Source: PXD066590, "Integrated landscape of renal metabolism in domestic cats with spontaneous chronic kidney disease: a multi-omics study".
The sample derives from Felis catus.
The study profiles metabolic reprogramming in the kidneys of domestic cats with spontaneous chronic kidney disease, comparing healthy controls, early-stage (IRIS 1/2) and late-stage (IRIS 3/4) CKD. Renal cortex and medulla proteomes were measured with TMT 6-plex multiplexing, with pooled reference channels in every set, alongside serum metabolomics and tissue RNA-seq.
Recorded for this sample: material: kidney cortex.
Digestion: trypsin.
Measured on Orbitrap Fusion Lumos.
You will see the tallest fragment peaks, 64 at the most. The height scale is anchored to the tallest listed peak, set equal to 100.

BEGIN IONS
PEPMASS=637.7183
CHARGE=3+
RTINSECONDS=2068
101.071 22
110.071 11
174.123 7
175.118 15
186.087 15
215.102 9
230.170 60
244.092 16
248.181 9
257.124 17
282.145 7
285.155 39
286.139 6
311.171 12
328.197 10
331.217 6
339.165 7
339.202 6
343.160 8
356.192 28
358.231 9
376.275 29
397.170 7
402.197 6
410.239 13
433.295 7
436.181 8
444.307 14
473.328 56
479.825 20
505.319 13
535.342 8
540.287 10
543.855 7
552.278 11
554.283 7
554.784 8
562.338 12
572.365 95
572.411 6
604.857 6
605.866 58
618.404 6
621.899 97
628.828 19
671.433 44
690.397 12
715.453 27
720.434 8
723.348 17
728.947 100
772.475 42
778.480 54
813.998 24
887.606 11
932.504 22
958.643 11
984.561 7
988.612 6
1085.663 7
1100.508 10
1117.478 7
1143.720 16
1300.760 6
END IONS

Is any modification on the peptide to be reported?
Yes, it carries a TMT 6/10/11-plex tag on K13 and a TMT 6/10/11-plex tag on K15.

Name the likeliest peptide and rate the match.
- VGQAVDVVGQAGK(+229.16)PK(+229.16)	99%

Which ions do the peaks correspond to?
376.275: y1
473.328: y2
887.606: y4
444.307: y4 2+
958.643: y5
479.825: y5 2+
543.855: y6 2+
1143.720: y7
572.365: y7 2+
621.899: y8 2+
671.433: y9 2+
728.947: y10 2+
778.480: y11 2+
813.998: y12 2+
285.155: b3
356.192: b4
535.342: y6-NH3 2+
720.434: y10-NH3 2+
339.165: b4-NH3
552.278: b6-H2O
328.197: a4
186.087: int(GQ)
215.102: int(VD)
257.124: int(GQA)
286.139: int(AVD)
101.071: imm. Q
230.170: intact tag